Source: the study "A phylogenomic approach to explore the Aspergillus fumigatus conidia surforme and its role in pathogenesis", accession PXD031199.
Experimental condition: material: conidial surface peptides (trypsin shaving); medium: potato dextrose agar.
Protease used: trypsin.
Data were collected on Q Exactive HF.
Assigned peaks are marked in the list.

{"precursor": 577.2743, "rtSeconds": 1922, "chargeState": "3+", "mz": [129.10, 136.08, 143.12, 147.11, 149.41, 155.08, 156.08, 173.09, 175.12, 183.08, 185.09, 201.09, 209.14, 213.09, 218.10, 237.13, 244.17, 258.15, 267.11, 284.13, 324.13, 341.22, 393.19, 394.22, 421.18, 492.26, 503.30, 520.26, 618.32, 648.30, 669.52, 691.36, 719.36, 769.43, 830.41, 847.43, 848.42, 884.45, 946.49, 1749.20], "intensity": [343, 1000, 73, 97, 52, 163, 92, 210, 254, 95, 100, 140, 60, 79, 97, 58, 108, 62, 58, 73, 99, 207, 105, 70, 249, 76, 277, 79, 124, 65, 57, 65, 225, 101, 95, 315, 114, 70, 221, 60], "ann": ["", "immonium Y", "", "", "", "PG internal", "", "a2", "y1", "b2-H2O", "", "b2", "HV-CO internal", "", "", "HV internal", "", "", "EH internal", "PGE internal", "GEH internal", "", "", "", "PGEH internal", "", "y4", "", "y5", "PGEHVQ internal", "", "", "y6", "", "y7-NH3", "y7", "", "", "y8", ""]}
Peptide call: EAYPGEHVQTDSQIR
P(correct): 99%
Molecular formula: C73H112N22O27
Precursor mass error: -3.3 ppm
Cleavages seen: 7 of 14
Order not shown by the fragments: E1-A2, Y3-H7, S12-I14